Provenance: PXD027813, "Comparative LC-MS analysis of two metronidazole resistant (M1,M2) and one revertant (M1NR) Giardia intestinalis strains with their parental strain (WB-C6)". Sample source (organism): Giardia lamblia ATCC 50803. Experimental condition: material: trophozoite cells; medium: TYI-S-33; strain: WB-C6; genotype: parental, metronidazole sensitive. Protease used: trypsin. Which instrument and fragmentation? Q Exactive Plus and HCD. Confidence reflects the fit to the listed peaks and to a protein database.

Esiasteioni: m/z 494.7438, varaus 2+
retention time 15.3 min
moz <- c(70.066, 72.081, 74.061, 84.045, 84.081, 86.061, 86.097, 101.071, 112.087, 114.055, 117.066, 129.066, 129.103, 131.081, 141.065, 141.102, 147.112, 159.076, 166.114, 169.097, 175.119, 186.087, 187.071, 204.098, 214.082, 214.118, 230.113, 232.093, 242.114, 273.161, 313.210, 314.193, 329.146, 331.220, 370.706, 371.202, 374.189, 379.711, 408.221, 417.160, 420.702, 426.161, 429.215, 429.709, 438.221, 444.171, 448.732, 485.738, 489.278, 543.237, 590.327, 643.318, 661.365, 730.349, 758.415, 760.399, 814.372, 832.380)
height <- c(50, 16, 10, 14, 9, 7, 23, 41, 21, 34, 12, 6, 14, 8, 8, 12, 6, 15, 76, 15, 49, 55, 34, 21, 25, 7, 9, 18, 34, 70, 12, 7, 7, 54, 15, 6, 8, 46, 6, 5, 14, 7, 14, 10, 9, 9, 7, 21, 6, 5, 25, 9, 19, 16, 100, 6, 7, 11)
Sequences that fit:
- (ac)-AQSDVDRR (99%)
Mods: acetylation on the N-terminus
Calculated mass: 987.4734 Da
Matched intensity: 42%
Peaks accounted for:
273.161,y4^2+
331.220,y2
175.119,y1
101.071,Q immonium
114.055,b1
242.114,b2
112.087,R-NH3 immonium
485.738,precursor-H2O^2+
72.081,V immonium
730.349,y6-NH3
84.045,Q-NH3 immonium
429.215,y3-NH3
313.210,y2-H2O
429.709,y7-NH3^2+
438.221,y7^2+
643.318,y5-NH3
444.171,b4
374.189,y6^2+
329.146,b3
814.372,b7
86.061,a1
426.161,b4-H2O
314.193,y2-NH3
214.118,a2
371.202,VDR internal
417.160,SDVD internal
543.237,b5